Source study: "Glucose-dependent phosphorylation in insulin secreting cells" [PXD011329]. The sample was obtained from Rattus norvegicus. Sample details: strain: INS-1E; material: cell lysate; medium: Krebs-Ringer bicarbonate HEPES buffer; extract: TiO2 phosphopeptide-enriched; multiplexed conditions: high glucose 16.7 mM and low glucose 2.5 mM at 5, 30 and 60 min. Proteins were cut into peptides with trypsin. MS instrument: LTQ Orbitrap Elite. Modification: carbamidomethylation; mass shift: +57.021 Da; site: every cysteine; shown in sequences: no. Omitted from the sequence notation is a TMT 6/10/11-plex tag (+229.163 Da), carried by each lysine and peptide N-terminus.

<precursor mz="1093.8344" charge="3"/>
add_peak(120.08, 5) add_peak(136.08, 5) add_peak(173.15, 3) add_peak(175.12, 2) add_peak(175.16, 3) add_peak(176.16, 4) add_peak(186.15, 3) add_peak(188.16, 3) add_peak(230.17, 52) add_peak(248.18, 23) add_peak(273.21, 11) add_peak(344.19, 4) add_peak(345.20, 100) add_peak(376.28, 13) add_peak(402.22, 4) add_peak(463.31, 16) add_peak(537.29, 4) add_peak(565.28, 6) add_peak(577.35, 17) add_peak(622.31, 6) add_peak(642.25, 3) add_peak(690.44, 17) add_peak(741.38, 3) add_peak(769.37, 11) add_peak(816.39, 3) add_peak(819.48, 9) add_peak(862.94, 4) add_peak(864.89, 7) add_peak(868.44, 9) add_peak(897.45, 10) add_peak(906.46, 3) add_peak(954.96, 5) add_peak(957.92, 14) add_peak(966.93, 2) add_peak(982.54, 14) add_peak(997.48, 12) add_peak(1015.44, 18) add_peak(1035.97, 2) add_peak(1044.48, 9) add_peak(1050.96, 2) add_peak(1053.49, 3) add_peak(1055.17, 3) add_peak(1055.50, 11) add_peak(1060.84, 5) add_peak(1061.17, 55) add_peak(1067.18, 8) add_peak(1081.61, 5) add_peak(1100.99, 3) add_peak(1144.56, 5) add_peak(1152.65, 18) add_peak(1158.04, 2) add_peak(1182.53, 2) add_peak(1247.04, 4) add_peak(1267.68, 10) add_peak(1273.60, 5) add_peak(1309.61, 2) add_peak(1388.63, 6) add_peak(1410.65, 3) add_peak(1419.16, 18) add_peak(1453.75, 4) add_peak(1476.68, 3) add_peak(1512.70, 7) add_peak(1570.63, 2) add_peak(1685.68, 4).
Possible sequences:
1. N(deam)GY(ph)GFVEFEDSRDADDAVYELNSK (fairly high, 90%)
Explained intensity: 59%
Cleavages seen: 14 of 23
Protein: Serine/arginine-rich splicing factor 6 (Srsf6, G3V6S8)
Species: Rattus norvegicus
Neutral mass: 3278.481 Da
Ion assignments: b1 345.20 | prec-H3PO4 3+ 1061.17 | cleaved tag 230.17 | y8 1152.65 | y3 577.35 | y4 690.44 | y2 463.31 | y6 982.54 | y1 376.28 | y9 1267.68 | y14-H2O 2+ 897.45 | y5 819.48 | immonium Y 136.08 | immonium F 120.08 | y15-H2O 2+ 954.96 | y7 1081.61 | y11 1453.75 | y13 2+ 862.94 | b2 402.22 | y14 2+ 906.46 | y21-NH3 2+ 1309.61 | y18-NH3 2+ 1158.04